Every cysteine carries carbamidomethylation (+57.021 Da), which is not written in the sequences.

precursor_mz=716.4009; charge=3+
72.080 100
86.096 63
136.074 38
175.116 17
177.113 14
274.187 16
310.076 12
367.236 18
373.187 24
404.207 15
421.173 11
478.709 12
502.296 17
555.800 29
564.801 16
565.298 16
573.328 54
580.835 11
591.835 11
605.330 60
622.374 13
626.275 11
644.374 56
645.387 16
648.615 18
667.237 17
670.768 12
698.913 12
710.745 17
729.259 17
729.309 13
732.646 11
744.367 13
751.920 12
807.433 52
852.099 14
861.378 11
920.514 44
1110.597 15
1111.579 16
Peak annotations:
- 72.080: immonium V
- 86.096: immonium L/I
- 136.074: immonium Y
- 175.116: y1
- 274.187: y2
- 421.173: int. YAAD
- 502.296: y4
- 573.328: y5
- 644.374: y6
- 744.367: b7
- 807.433: y7
- 920.514: y8
- 1110.597: b11-H2O
Candidate: LPGDTLM(ox)ILGTVIYAADLVR 0.90
Modified residues: oxidation on M7
Molecular formula: C97H163N23O29S
Cleavages seen: 8 of 19
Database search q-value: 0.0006
Protein: Cytochrome B (norB, I3R6L7)
Location: 715-734
Order not shown by the fragments: L1-M7, I8-V12, D17-L18

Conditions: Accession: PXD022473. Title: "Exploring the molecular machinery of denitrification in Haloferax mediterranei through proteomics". Species: Haloferax mediterranei ATCC 33500. Sample details: strain: R-4 (ATCC 33500); material: membrane fraction (detergent micelles); genotype: wild type; treatment: anaerobic with 50 mM nitrate (denitrifying); time: 6 days anaerobic incubation; medium: 20% salt water with 0.5% yeast extract; extract: Triton X-100 solubilised membrane proteins; method: reversed-phase peptide LC, positive ESI QTOF, Auto MS/MS. Peptides were produced with trypsin as the protease. These are CID spectra.